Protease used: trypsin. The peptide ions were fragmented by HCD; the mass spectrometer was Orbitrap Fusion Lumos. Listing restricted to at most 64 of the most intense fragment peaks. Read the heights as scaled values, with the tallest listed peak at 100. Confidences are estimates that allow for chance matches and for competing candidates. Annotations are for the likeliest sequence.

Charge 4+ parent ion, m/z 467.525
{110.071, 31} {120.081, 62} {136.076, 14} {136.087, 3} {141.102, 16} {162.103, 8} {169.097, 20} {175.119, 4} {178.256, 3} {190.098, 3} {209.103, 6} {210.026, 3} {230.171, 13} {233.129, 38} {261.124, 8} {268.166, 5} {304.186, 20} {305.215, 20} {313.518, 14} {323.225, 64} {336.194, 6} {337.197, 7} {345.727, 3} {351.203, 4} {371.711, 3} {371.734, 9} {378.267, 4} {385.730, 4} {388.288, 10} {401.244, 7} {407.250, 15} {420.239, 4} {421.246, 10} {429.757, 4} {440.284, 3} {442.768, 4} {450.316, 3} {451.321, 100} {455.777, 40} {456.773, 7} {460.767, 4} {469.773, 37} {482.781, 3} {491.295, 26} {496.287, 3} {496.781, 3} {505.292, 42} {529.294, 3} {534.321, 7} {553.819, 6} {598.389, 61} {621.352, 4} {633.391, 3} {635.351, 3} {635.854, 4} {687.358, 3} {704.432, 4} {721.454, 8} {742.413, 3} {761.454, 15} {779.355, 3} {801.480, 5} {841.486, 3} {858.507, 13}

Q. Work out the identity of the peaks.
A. y1 +K(+304.21) (451.32), y2 +F (598.39), y3 +Y (761.45), y4 +P (858.51), y4(2+) (429.76), b5 (801.48), b6(2+) +H (469.77), b7(2+) +A (505.29), b8(2+) +P (553.82), b9(2+) +Y (635.35), y4-17 (841.49), y4-17(2+) (421.25), b6-18(2+) (460.77), b7-18(2+) (496.29), b7-17(2+) (496.78), internal-AP-28 (141.10), internal-AP (169.10), internal-HA (209.10), internal-PY-28 (233.13), internal-PY (261.12), H immonium (110.07), F immonium (120.08), Y immonium (136.08), cleaved tag (305.22), b9(2+) isotope (635.85)

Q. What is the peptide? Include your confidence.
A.
1. (+304.21)-PAVTQHAPYFK(+304.21) (99%)

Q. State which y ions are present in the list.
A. y1, y2, y3 and y4.

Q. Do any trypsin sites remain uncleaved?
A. Count: 0.